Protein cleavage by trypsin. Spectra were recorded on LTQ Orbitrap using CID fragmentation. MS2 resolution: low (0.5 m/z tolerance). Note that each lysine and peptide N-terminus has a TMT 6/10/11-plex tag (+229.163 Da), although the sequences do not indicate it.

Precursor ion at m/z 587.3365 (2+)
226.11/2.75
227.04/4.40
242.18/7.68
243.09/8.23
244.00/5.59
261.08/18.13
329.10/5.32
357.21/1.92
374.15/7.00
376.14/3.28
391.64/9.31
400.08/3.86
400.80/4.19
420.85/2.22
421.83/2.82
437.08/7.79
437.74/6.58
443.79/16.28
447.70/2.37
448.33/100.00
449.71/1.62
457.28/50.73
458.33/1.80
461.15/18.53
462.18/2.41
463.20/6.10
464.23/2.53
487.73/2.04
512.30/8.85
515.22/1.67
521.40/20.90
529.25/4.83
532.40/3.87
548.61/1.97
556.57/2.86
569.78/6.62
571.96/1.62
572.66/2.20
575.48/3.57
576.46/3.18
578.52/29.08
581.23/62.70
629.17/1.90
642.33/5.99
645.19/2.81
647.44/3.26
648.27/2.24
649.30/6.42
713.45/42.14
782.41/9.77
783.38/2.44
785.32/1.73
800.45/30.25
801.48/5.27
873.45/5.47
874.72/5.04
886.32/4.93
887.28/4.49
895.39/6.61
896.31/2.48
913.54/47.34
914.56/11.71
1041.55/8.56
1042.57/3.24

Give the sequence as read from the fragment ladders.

At charge 2+, a precursor m/z of 587.3365 gives a neutral mass of 1172.658 Da.

Take water plus a proton (19.018) as the start and read the y series from the C-terminus:
y2 261.08: +242.06 = a gap (could be E + L/I, or N + Q, in either order)
y3 374.15: +113.07 = L/I
y4 461.15: +87.00 = S
y 873.45: +412.30 = a gap (residues unknown)
Going from the last y ion to the whole peptide (MH+): 300.22 = A with the terminal +229.16

b ladder, read from the N-terminal end, beginning with a proton (1.007):
b 529.25: +528.24 = a gap (could be L/I + W, after taking off the terminal +229.16, in either order)
b 642.33: +113.08 = L/I
b 713.45: +71.12 = A
b 800.45: +87.00 = S
b 913.54: +113.09 = L/I
b 1041.55: +128.01 = Q
Whole peptide (MH+, less water) minus the last b ion: 114.11 = N

Across the two ladders, b 529.25 to the complement of y 873.45: 228.03 = a gap (could be D + L/I, or E + V, or M + P, or N + N, in either order)

The steps fix A(228.03 Da)LASLQN, where a mass stands for residues that they leave open. L stands for leucine or isoleucine, which have the same mass.

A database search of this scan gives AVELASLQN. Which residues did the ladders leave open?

228.03 Da is VE, whose residues add up to 228.111.
Calculated mass 1172.660 Da; observed 1172.658 Da.

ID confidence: very strong
Annotation:
* 913.54 = b7
* 713.45 = b5
* 800.45 = b6
* 578.52 = prec-H2O++
* 461.15 = y4
* 261.08 = y2
* 914.56 = b7 M+1
* 782.41 = b6-H2O
* 512.30 = b3-NH3
* 1041.55 = b8
* 243.09 = y2-H2O
* 374.15 = y3
* 642.33 = b4
* 873.45 = y8
* 801.48 = b6 M+1
* 529.25 = b3
* 1042.57 = b8 M+1
* 783.38 = b6-H2O M+1
* 462.18 = y4 M+1
* 515.22 = y5-NH3